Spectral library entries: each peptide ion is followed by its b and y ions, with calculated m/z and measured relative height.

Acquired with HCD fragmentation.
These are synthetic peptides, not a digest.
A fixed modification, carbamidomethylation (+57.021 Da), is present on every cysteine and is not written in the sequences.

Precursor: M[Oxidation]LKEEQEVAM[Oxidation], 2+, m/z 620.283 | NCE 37
166.053 = 1000 "y1"
237.090 = 792 "y2"
261.127 = 72 "b2"
324.157 = 10 "b5^2+"
336.159 = 30 "y3"
388.186 = 33 "b6^2+"
389.222 = 43 "b3"
452.708 = 45 "b7^2+"
518.264 = 96 "b4"
647.307 = 86 "b5"
775.365 = 131 "b6"
904.408 = 217 "b7"
1003.477 = 28 "b8"

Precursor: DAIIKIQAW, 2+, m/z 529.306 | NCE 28
187.071 = 335 "b2"
205.097 = 429 "y1"
276.134 = 269 "y2"
300.155 = 444 "b3"
379.732 = 8 "y6^2+"
391.742 = 11 "b7^2+"
404.193 = 51 "y3"
413.239 = 78 "b4"
427.261 = 14 "b8^2+"
436.274 = 194 "y7^2+"
471.792 = 2 "y8^2+"
517.277 = 45 "y4"
541.334 = 14 "b5"
645.372 = 490 "y5"
654.419 = 67 "b6"
758.456 = 1000 "y6"
782.477 = 145 "b7"
853.514 = 240 "b8"
871.540 = 232 "y7"

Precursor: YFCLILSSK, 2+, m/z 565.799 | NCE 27
147.113 = 432 "y1"
311.139 = 229 "b2"
321.177 = 183 "y3"
410.733 = 118 "y7^2+"
434.261 = 106 "y4"
471.170 = 111 "b3"
484.268 = 125 "y8^2+"
547.345 = 88 "y5"
660.429 = 216 "y6"
820.460 = 1000 "y7"
967.528 = 228 "y8"

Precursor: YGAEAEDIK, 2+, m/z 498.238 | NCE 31
147.113 = 342 "y1"
221.092 = 604 "b2"
260.197 = 373 "y2"
292.129 = 168 "b3"
375.224 = 81 "y3"
388.195 = 33 "y7^2+"
421.172 = 46 "b4"
504.266 = 149 "y4"
575.304 = 404 "y5"
704.346 = 365 "y6"
775.383 = 454 "y7"
832.405 = 1000 "y8"

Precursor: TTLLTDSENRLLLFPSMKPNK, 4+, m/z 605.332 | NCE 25
147.113 = 31 "y1"
203.103 = 667 "b2"
261.156 = 86 "y2"
316.187 = 202 "b3"
358.208 = 65 "y3"
401.218 = 696 "y7^2+"
429.271 = 89 "b4"
474.752 = 223 "y8^2+"
486.303 = 18 "y4"
519.969 = 23 "y13^3+"
530.318 = 29 "b5"
531.294 = 52 "y9^2+"
562.984 = 24 "y14^3+"
566.286 = 39 "b10^2+"
587.836 = 25 "y10^2+"
591.994 = 166 "y15^3+"
617.344 = 31 "y5"
622.828 = 48 "b11^2+"
630.336 = 209 "y16^3+"
664.019 = 954 "y17^3+"
679.370 = 74 "b12^2+"
701.714 = 875 "y18^3+"
704.376 = 97 "y6"
732.377 = 32 "b7"
735.912 = 26 "b13^2+"
739.408 = 1000 "y19^3+"
773.091 = 56 "y20^3+"
801.429 = 727 "y7"
887.488 = 73 "y15^2+"
945.001 = 74 "y16^2+"
948.497 = 115 "y8"
995.525 = 220 "y17^2+"
1052.067 = 29 "y18^2+"
1061.581 = 56 "y9"

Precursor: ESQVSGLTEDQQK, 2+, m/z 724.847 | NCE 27
147.113 = 29 "y1"
217.082 = 16 "b2"
275.171 = 27 "y2"
345.140 = 228 "b3"
374.677 = 3 "y6^2+"
403.230 = 37 "y3"
444.209 = 106 "b4"
503.246 = 17 "y9^2+"
518.257 = 88 "y4"
531.241 = 40 "b5"
552.780 = 14 "y10^2+"
588.262 = 17 "b6"
616.810 = 43 "y11^2+"
647.299 = 103 "y5"
660.326 = 13 "y12^2+"
701.346 = 33 "b7"
748.347 = 360 "y6"
802.394 = 10 "b8"
861.431 = 93 "y7"
918.453 = 439 "y8"
931.437 = 3 "b9"
1005.485 = 1000 "y9"
1046.464 = 4 "b10"
1104.553 = 280 "y10"
1174.522 = 3 "b11"
1232.612 = 13 "y11"
1302.581 = 7 "b12"

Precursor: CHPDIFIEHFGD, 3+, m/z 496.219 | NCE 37
134.045 = 53 "y1"
191.066 = 25 "y2"
255.592 = 40 "b4^2+"
298.097 = 1000 "b2"
338.135 = 54 "y3"
359.164 = 16 "y6^2+"
395.150 = 28 "b3"
475.194 = 233 "y4"
510.177 = 557 "b4"
604.236 = 124 "y5"
623.261 = 368 "b5"
717.320 = 140 "y6"
770.329 = 98 "b6"
864.389 = 29 "y7"
1012.456 = 6 "b8"

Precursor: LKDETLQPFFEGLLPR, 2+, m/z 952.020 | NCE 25
175.119 = 33 "y1"
242.186 = 54 "b2"
272.172 = 141 "y2"
357.213 = 45 "b3"
385.256 = 59 "y3"
486.256 = 46 "b4"
555.361 = 98 "y5"
587.304 = 72 "b5"
684.404 = 52 "y6"
700.388 = 165 "b6"
828.446 = 511 "b7"
831.472 = 50 "y7"
895.478 = 39 "y15^2+"
925.499 = 15 "b8"
978.541 = 43 "y8"
1072.567 = 26 "b9"
1075.594 = 1000 "y9"
1203.652 = 245 "y10"
1219.636 = 34 "b10"
1316.736 = 106 "y11"
1348.678 = 30 "b11"
1417.784 = 74 "y12"
1518.784 = 19 "b13"
1546.826 = 38 "y13"
1631.868 = 48 "b14"
1661.853 = 86 "y14"

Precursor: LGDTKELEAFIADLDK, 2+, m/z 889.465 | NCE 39
147.113 = 641 "y1"
171.113 = 261 "b2"
262.140 = 1000 "y2"
286.140 = 646 "b3"
375.224 = 586 "y3"
387.187 = 306 "b4"
490.251 = 451 "y4"
515.282 = 112 "b5"
561.288 = 637 "y5"
644.325 = 415 "b6"
674.372 = 254 "y6"
757.409 = 135 "b7"
821.440 = 158 "y7"
886.452 = 123 "b8"
892.477 = 198 "y8"
957.489 = 262 "b9"
1021.520 = 194 "y9"
1104.557 = 205 "b10"
1134.604 = 194 "y10"
1263.647 = 135 "y11"
1391.742 = 28 "y12"

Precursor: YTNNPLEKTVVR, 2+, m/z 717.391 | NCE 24
175.119 = 205 "y1"
265.118 = 79 "b2"
373.256 = 69 "y3"
379.161 = 53 "b3"
471.293 = 64 "y8^2+"
474.303 = 85 "y4"
493.204 = 296 "b4"
528.314 = 147 "y9^2+"
585.336 = 715 "y10^2+"
602.398 = 237 "y5"
635.859 = 433 "y11^2+"
703.341 = 59 "b6"
731.441 = 180 "y6"
832.384 = 155 "b7"
941.578 = 1000 "y8"
1055.621 = 137 "y9"
1169.664 = 79 "y10"

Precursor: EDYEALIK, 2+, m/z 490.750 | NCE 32
147.113 = 766 "y1"
245.077 = 126 "b2"
260.197 = 713 "y2"
368.716 = 111 "y6^2+"
373.281 = 317 "y3"
408.140 = 53 "b3"
444.318 = 1000 "y4"
573.361 = 823 "y5"
608.220 = 12 "b5"
736.424 = 536 "y6"
851.451 = 156 "y7"

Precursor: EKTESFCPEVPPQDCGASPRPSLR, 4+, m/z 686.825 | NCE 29
175.119 = 27 "y1"
470.770 = 16 "y9^2+"
472.288 = 15 "y4"
480.905 = 83 "y13^3+"
513.256 = 844 "y14^3+"
550.785 = 90 "y10^2+"
554.734 = 31 "b9^2+"
608.299 = 56 "y11^2+"
621.644 = 16 "y17^3+"
672.328 = 55 "y12^2+"
674.988 = 35 "y18^3+"
720.854 = 371 "y13^2+"
722.336 = 19 "b6"
769.381 = 1000 "y14^2+"
818.915 = 61 "y15^2+"
882.366 = 62 "b7"
931.963 = 65 "y17^2+"
1108.462 = 87 "b9"
1207.530 = 99 "b10"

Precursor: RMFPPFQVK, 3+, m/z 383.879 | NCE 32
147.113 = 168 "y1"
246.181 = 106 "y2"
288.149 = 362 "b2"
309.684 = 35 "y5^2+"
358.211 = 44 "y6^2+"
374.240 = 56 "y3"
435.217 = 1000 "b3"
521.308 = 140 "y4"
618.361 = 283 "y5"
715.414 = 26 "y6"